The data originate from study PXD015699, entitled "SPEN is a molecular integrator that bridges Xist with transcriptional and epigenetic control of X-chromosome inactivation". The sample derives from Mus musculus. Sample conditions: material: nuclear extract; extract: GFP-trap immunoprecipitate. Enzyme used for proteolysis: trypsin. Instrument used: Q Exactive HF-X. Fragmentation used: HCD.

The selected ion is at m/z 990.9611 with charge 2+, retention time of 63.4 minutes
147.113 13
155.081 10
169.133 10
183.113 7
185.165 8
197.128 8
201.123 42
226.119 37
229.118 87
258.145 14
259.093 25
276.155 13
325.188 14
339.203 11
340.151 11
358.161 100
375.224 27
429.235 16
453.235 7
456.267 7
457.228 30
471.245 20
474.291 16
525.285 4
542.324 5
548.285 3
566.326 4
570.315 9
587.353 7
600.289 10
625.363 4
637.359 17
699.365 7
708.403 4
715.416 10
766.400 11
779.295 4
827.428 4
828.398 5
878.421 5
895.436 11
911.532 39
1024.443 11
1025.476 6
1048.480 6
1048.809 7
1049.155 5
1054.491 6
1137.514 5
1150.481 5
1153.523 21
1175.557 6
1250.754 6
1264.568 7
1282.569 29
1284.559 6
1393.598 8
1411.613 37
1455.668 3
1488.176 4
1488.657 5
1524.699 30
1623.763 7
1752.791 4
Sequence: VEEVLEEEEEEYVVEK [very strong]
Chemical formula: C86H133N17O36 | Theoretical neutral mass: 1979.9099 Da | Error: -1.1 ppm | Share of listed intensity explained: 67% | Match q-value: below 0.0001 | Taxon: Mus musculus | Neutral mass: 1979.908 Da | Residues whose order the peaks leave open: V1-E2
Fragment matches:
147.113,y1+
201.123,a2+
229.118,b2+
258.145,y2-H2O+
259.093,int(EE)
276.155,y2+
340.151,b3-H2O+
358.161,b3+
375.224,y3+
429.235,a4+
457.228,b4+
471.245,int(EEVL)
474.291,y4+
570.315,b5+
637.359,y5+
699.365,b6+
766.400,y6+
828.398,b7+
878.421,y7-NH3+
895.436,y7+
1153.523,y9+
1264.568,y10-H2O+
1282.569,y10+
1393.598,y11-H2O+
1411.613,y11+
1524.699,y12+
1623.763,y13+
1752.791,y14+